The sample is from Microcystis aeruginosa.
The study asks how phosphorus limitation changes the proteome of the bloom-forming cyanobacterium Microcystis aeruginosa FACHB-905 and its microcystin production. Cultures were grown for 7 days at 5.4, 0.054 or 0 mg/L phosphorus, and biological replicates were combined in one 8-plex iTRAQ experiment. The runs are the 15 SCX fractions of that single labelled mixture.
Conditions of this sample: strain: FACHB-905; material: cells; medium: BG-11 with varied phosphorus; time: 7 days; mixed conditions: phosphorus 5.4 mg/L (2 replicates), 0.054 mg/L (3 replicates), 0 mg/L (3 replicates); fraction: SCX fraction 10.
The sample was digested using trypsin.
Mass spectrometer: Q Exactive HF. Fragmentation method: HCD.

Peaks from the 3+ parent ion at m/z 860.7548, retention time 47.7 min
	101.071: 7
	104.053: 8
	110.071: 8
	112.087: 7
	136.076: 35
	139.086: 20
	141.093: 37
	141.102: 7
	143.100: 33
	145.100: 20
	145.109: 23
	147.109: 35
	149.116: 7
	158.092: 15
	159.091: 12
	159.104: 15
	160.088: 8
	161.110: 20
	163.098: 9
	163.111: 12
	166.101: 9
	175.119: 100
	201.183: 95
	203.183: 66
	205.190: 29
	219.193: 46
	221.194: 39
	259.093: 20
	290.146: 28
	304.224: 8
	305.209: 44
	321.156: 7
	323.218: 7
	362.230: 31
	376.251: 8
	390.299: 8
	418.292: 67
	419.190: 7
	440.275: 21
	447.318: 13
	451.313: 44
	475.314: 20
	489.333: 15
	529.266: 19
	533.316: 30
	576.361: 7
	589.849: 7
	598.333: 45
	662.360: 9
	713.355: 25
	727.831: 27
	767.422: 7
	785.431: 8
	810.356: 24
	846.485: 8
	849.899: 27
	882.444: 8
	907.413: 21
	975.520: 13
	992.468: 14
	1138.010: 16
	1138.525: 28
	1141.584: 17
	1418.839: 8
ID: [iTRAQ8plex]-LAYDDGRDNDVTIDDLFYR
Probability correct: 0.90
Alternative assignments: none in contention
Formula: C106[13C]7H170N29[15N]O39; Calculated monoisotopic mass: 2579.2447 Da; Matched intensity: 31%; Bonds covered: 8 of 18; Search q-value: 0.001; Source protein: Porin type major outer membrane protein (MAE_27990, B0JJH9); Protein's organism: Microcystis aeruginosa; Precursor neutral mass: 2579.243 Da; Residues the ladder does not order: Y3-D4, G6-D10, V11-D14, L16-Y18
Explained peaks:
* 112.087 = R-NH3 immonium
* 136.076 = Y immonium
* 158.092 = y1-NH3
* 175.119 = y1
* 305.209 = whole tag
* 321.156 = y2-NH3
* 390.299 = a1
* 418.292 = b1
* 489.333 = b2
* 598.333 = y4
* 713.355 = y5
* 767.422 = b4
* 849.899 = y14^2
* 882.444 = b5
* 907.413 = y15^2
* 1141.584 = y9